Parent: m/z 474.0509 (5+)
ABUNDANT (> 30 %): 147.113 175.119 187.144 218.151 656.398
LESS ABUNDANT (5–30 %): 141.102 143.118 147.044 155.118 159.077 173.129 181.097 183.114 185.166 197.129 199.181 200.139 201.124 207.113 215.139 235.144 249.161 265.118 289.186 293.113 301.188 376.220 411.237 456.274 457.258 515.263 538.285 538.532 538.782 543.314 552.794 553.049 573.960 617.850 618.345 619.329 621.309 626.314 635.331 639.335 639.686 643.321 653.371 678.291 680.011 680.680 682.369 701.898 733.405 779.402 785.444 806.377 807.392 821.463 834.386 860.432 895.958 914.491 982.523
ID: SAYQDRDKPAQIRFSNISAAK [99%]
Modifications: none; Elemental formula: C102H164N32O33; Matched intensity: 24%; Cleavages seen: 10 of 20; Observed mass: 2365.218 Da
Ions assigned:
y1	147.113
y2	218.151
b2	159.077
y2-H2O	200.139
y4	376.220
y13(2+)	701.898
y18(3+)	682.369
y12(2+)	653.371
y3	289.186
y17(3+)	639.686
y2-NH3	201.124
y11(2+)	617.850

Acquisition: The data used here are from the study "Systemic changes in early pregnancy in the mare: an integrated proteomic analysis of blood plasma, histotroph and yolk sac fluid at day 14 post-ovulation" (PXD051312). The sample under study is from Equus caballus. The proteins underwent trypsin digestion. Acquired with HCD fragmentation.